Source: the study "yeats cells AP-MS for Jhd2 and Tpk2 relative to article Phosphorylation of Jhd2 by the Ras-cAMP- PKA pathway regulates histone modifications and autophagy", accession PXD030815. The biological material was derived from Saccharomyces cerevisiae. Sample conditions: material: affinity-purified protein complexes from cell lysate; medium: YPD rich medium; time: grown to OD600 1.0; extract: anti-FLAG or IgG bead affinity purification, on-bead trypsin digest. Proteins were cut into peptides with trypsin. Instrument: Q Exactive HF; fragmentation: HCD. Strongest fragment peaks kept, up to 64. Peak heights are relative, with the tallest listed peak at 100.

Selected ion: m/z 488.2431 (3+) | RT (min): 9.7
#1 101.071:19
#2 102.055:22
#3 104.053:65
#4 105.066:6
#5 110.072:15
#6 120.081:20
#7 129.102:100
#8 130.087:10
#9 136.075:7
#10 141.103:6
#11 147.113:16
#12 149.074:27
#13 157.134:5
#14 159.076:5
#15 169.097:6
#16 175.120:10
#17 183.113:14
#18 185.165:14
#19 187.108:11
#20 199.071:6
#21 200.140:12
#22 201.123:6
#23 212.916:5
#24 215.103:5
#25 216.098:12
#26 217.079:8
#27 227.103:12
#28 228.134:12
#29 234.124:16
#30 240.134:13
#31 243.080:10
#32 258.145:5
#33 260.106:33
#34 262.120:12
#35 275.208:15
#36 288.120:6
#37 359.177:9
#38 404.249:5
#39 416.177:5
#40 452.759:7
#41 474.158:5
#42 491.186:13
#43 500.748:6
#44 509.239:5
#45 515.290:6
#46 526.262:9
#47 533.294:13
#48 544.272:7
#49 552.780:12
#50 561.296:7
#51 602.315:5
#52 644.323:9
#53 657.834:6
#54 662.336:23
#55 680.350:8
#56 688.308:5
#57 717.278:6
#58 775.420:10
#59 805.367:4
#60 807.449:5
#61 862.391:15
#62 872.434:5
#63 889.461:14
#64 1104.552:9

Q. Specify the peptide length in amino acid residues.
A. The peptide is 12 residues long.

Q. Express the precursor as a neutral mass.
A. Mass (neutral) 1461.707 Da, computed as (m/z − 1.00728) × 3.

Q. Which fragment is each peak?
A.
147.113	y1+
275.208	y2+
404.249	y3+
533.294	y4+
662.336	y5+
775.420	y6+
889.461	y7+
1104.552	y9+
552.780	y9++
602.315	y10++
260.106	b2+
359.177	b3+
688.308	b6+
129.102	y1-H2O+
130.087	y1-NH3+
258.145	y4-H2O++
644.323	y5-H2O+
872.434	y7-NH3+
500.748	y8-NH3++
544.272	y9-NH3++
657.834	y11-NH3++
243.080	b2-NH3+
101.071	imm Q
102.055	imm E
104.053	imm M

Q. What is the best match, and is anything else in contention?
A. MQVSQNLEEEKK
Confidence: firm

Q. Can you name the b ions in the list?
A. b2, b3 and b6.

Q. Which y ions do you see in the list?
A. y1, y2, y3, y4, y5, y6, y7, y9 and y10.